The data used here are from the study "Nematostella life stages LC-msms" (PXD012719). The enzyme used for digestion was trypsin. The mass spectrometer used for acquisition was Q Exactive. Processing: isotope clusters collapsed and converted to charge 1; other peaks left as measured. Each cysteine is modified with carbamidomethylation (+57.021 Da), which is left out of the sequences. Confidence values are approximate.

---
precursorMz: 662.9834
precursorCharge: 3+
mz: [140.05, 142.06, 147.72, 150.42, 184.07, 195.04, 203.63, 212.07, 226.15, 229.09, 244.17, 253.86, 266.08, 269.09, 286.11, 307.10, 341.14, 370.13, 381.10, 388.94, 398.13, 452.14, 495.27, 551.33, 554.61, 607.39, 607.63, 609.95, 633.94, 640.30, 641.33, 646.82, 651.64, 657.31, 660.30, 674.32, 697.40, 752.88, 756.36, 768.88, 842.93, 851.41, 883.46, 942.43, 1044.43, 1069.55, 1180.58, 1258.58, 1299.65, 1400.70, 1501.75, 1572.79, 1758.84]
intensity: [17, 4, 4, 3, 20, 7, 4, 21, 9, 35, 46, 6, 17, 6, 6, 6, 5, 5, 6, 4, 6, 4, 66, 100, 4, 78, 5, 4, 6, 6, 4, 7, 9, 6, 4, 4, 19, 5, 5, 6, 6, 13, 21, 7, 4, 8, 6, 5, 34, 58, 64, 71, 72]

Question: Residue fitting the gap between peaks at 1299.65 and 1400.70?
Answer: The separation is 101.05, consistent with threonine (T) at residue mass 101.05.

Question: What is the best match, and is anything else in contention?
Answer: NNGEATTTESVADHSTKPK (confident, 99%)

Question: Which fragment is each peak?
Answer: 212.07 = b2-NH3; 226.15 = y2-H2O; 229.09 = b2; 244.17 = y2; 269.09 = b3-NH3; 286.11 = b3; 398.13 = b4-NH3; 641.33 = y12-H2O++; 657.31 = precursor-NH3+++; 697.40 = y6; 851.41 = y16++; 883.46 = y8; 1069.55 = y10; 1180.58 = y11-H2O; 1299.65 = y12; 1400.70 = y13; 1501.75 = y14; 1572.79 = y15; 1758.84 = y17

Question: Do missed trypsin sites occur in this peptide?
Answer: None.

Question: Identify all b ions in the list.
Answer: b2 and b3.

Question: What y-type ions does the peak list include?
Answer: y2, y6, y8, y10, y12, y13, y14, y15, y16 and y17.

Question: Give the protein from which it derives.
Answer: DNA replication licensing factor MCM6 (NEMVEDRAFT_v1g192492, A7SQR1), residues 690 to 708.